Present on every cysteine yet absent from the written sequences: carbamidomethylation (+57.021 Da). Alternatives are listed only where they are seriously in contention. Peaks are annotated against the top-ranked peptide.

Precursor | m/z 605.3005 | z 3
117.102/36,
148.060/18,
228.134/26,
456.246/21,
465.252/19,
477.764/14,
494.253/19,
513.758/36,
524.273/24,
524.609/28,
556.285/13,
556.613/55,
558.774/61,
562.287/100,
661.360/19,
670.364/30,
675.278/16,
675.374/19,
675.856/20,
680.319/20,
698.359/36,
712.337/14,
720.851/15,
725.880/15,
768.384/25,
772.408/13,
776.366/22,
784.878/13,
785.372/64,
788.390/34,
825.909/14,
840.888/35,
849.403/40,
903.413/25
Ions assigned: y1+ (148.060); b2+ (228.134); b8++ (456.246); b9++ (513.758); y10++ (558.774); a6+ (670.364); y12++ (680.319); b6+ (698.359); b14-NH3++ (768.384); y14-H2O++ (784.878); y14-NH3++ (785.372); y7+ (788.390); y15-NH3++ (849.403); y8+ (903.413)
Matches:
#1 VQARNEGRDLAREGNE (probable, 90%)
Molecular formula: C71H120N28O28; Calculated monoisotopic mass: 1812.8827 Da; Cleavages seen: 6 of 15; Order not fixed by the main ion series: V1-Q2, A3-R4, N5-E6, G7-R8, L10-N15

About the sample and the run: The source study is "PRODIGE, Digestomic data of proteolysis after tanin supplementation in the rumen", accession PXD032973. The analysed material came from Medicago x varia. The peptides were measured without protease digestion.